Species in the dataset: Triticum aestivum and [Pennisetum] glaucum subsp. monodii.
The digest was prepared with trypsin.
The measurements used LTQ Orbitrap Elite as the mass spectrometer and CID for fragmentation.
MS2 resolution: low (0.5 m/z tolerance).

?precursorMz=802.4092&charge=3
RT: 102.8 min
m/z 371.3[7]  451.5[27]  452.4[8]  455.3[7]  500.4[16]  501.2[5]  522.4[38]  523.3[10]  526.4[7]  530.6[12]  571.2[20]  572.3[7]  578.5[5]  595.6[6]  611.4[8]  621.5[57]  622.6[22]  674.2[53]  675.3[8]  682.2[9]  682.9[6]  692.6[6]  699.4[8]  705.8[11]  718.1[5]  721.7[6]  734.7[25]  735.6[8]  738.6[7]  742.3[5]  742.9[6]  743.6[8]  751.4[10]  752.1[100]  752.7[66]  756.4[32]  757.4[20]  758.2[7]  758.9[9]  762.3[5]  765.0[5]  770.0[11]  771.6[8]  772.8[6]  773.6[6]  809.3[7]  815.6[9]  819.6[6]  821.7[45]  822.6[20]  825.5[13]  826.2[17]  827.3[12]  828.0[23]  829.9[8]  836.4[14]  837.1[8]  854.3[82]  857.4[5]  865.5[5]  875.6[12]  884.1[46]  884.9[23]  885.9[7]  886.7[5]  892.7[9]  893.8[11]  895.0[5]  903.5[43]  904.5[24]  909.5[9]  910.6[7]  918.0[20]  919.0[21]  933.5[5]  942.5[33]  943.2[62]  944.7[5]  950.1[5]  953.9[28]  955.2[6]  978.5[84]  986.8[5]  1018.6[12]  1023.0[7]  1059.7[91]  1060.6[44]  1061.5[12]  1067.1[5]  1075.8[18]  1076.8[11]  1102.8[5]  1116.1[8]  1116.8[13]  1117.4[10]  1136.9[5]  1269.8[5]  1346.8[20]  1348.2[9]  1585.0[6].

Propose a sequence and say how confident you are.
(ac)-AAADEAQGFRPLDEASLVAYIR (confidence 99%)

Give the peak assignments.
ion	m/z
b4	371.3
y3	451.5
y3+i	452.4
b5	500.4
y4	522.4
y4+i	523.3
b10(2+)	530.6
b6	571.2
b6+i	572.3
y5	621.5
y5+i	622.6
y12(2+)	674.2
b7	699.4
y6	734.7
y6+i	735.6
y13(2+)	752.1
b8	756.4
y7	821.7
y7+i	822.6
y14(2+)	825.5
b16(2+)	836.4
y15(2+)	854.3
y8-NH3 or a9	875.6
b17-H2O(2+)	884.1
y8	892.7
b9	903.5
b9+i	904.5
y16(2+)	918.0
b18(2+)	942.5
y17(2+)	953.9
b19(2+)	978.5
b10 or b20(2+)	1059.7
y19(2+)	1075.8
b21(2+)	1116.1
b12	1269.8
y12	1346.8
b15	1585.0

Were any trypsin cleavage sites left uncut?
No.